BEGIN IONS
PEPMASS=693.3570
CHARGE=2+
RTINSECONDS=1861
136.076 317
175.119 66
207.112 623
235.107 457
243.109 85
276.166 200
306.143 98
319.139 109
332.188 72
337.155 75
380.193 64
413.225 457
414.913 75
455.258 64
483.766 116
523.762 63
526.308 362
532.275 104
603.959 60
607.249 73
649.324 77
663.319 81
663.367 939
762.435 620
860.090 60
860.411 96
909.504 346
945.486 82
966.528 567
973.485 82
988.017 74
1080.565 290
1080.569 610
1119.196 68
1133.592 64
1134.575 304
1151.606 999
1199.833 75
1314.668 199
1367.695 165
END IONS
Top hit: AYANGFVHLHTR
Assignment confidence: 99%
Modifications: none; Molecular formula: C63H92N20O16; Backbone bonds with an ion: 11 of 11; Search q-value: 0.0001; Precursor neutral mass: 1384.699 Da; Order not shown by the fragments: none
Fragment ions: immonium Y = 136.076, y1 = 175.119, a2 = 207.112, b2 = 235.107, internal-ANG = 243.109, y2 = 276.166, b3 = 306.143, internal-NGF = 319.139, y3 = 413.225, y7++ = 455.258, y8++ = 483.766, y4 = 526.308, y9-NH3++ = 532.275, b6-NH3 = 607.249, y11-NH3++ = 649.324, y5 = 663.367, y6 = 762.435, b8 = 860.411, y7 = 909.504, y8 = 966.528, b9 = 973.485, y9 = 1080.569, y10-H2O = 1133.592, y10-NH3 = 1134.575, y10 = 1151.606, y11 = 1314.668

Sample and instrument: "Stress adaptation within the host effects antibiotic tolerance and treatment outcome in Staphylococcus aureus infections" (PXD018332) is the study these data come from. Species of origin: Staphylococcus aureus. The study asks how host-mediated stress (acidic pH, neutrophils, murine abscesses) and antibiotic treatment promote antibiotic-tolerant persisters in Staphylococcus aureus. Proteomics of insoluble protein fractions was used to link protein aggregation with dormancy and regrowth. Sample details: extract: insoluble protein fraction, trypsin digest. Digest: trypsin. Acquisition was done on Q Exactive.